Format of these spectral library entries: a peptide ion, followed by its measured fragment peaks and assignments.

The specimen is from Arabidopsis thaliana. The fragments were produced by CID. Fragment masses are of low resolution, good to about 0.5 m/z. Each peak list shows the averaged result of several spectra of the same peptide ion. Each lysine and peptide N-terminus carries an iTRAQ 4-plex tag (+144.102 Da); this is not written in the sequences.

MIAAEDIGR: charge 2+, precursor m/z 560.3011
(246.26,46)
(248.23,53) (a1)
(276.28,119) (b1)
(291.26,121)
(345.28,811) (y3)
(346.27,113)
(348.38,75)
(387.38,46)
(389.33,142) (b2)
(390.35,40) (b2 iso1)
(404.44,72)
(412.37,146)
(413.36,37)
(427.34,49)
(432.33,38) (a3)
(434.25,41)
(459.43,44)
(460.27,413) (y4 or b3)
(461.23,84)
(472.43,41)
(473.42,68)
(474.40,194)
(475.33,45)
(479.97,41)
(486.40,42)
(487.30,42)
(488.45,55)
(491.38,42)
(492.59,50)
(493.61,69)
(494.33,44)
(500.35,69)
(501.40,82)
(502.56,63)
(503.30,45)
(505.39,48)
(509.63,70)
(511.50,43)
(514.19,81)
(515.43,99)
(516.37,77)
(517.46,55)
(524.95,42)
(527.60,38)
(528.49,96)
(529.32,37)
(530.07,77)
(531.27,210) (b4)
(532.35,87) (b4 iso1)
(533.44,44)
(535.98,43)
(537.01,61)
(538.07,162)
(538.88,105)
(539.96,89)
(541.36,175)
(542.34,174)
(543.35,74)
(544.51,141)
(545.49,229)
(546.27,73)
(547.99,79)
(548.96,43)
(550.51,521)
(551.44,338)
(553.54,55)
(589.32,111) (y5)
(590.42,56) (y5 iso1)
(602.38,44)
(618.33,39)
(634.29,37)
(635.47,44)
(659.50,56)
(660.38,478) (y6)
(661.36,127) (y6 iso1)
(686.39,57)
(691.45,81)
(704.42,42)
(705.39,65)
(706.48,39)
(714.42,39)
(715.45,48)
(729.43,37)
(731.39,572) (y7)
(732.40,200) (y7 iso1)
(744.51,43)
(773.49,50)
(774.40,57)
(775.41,999) (b6)
(776.40,287) (b6 iso1)
(827.52,57)
(828.49,43)
(834.35,43)
(844.47,663) (y8)
(845.49,285) (y8 iso1)
(888.43,41) (b7)
(973.60,93)
(974.52,57)
(975.47,522)
(976.45,258)
Confidence: 99%